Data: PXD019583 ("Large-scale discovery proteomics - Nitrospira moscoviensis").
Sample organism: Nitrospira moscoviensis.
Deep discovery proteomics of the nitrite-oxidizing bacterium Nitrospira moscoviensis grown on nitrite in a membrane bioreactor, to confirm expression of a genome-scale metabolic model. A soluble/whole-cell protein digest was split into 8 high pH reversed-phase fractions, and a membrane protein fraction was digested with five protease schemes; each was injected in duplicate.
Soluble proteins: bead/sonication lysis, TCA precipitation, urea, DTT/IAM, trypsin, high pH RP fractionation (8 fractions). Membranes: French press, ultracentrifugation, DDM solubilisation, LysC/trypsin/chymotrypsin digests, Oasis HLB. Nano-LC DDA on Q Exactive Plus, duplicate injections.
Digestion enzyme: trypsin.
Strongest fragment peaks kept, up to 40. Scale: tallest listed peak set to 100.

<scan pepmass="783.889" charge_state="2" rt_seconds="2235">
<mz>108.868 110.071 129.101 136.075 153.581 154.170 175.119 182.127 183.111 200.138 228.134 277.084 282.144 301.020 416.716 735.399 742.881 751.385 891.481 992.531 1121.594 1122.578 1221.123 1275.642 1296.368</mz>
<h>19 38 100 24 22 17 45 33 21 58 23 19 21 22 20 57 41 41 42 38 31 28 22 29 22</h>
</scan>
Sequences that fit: {"QVAM[Oxidation]ETGVSASTLTR": "very likely, 90%"}
Mods: oxidation on M4; Molecular formula: C63H111N19O25S; Bonds covered: 6 of 14; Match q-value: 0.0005; From protein: XRE family transcriptional regulator (NITMOv2_4844, A0A0K2GKR1); Species: Nitrospira moscoviensis; Observed mass: 1565.763 Da; Stretches of unproven order: Q1-V2, A3-M4, G7-V8, S9-T14
Annotated peaks: {"200.138": "a2", "735.399": "y7", "175.119": "y1", "891.481": "y9", "992.531": "y10", "1121.594": "y11", "228.134": "b2", "282.144": "b3-NH3"}